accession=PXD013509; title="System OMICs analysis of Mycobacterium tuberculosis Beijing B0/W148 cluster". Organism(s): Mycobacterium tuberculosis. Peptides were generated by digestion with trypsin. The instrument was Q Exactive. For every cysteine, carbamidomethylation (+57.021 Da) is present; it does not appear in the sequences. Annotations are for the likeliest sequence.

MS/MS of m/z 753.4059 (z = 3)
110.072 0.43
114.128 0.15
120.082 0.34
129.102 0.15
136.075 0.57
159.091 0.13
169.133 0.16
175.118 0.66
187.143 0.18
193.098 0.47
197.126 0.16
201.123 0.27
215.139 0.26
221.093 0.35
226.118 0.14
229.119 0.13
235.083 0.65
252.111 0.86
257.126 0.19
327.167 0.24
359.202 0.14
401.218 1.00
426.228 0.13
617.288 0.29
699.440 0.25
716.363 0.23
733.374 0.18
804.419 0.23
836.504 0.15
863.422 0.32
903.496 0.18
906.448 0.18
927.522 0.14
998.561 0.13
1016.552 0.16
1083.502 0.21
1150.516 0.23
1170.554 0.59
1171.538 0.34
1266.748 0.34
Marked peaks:
- 175.118: y_1 +R
- 699.440: y_7
- 836.504: y_8 +H
- 1266.748: y_12
- 252.111: b_2 +NH
- 903.496: y_18-17(2+)
- 235.083: b_2-17
- 906.448: b_18-17(2+)
- 327.167: int(PSAA)
- 110.072: immonium H
- 136.075: immonium Y
What it could be:
1) NHPSAAVVTDPLGYHGVLAALR	about even
Neutral mass: 2257.196 Da